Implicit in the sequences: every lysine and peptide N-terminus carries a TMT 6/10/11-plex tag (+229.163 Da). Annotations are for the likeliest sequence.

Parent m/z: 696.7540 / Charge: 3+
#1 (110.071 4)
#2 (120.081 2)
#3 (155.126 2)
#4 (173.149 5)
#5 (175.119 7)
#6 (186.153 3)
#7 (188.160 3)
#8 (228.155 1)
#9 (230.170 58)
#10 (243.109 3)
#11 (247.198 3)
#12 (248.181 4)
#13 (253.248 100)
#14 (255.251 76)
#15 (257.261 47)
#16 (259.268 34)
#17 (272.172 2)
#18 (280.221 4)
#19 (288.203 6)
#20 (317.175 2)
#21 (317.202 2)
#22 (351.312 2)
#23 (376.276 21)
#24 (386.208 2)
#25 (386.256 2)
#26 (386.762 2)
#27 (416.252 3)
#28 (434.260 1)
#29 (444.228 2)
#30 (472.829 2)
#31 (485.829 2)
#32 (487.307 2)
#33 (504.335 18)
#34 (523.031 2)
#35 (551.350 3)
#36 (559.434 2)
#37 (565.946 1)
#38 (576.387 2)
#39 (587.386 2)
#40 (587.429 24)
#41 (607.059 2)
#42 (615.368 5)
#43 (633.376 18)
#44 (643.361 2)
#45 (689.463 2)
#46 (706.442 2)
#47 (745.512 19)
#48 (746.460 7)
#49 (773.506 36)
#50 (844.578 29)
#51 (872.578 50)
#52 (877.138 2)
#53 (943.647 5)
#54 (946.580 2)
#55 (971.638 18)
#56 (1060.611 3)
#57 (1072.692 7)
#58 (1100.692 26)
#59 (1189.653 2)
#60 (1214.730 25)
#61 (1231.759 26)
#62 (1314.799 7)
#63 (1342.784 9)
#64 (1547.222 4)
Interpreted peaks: whole tag (230.170) | internal NQ (243.109) | y1 (376.276) | y2-NH3 (487.307) | y2 (504.335) | a1 (559.434) | b1 (587.429) | y3-H2O (615.368) | y3 (633.376) | a2 (745.512) | y4 (746.460) | b2 (773.506) | a3 (844.578) | b3 (872.578) | a4 (943.647) | b4 (971.638) | a5 (1072.692) | b5 (1100.692) | b6 (1214.730) | a7 (1314.799) | b7 (1342.784)
Possible identities:
- KWVVENQIEQK | 0.99
Monoisotopic mass: 2087.2348 Da | Error: +2.6 ppm | Intensity explained: 51% | Protein match: Adenylyl cyclase-associated protein (KIW84_074285, A0A9D5A099) | Location: 320-330 | Measured neutral mass: 2087.240 Da

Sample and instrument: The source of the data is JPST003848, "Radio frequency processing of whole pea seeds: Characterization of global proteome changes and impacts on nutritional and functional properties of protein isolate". The sample was sourced from Lathyrus oleraceus subsp. oleraceus. Conditions of this sample: material: seed protein isolate. The enzyme used for digestion was trypsin. Instrument used: Q Exactive.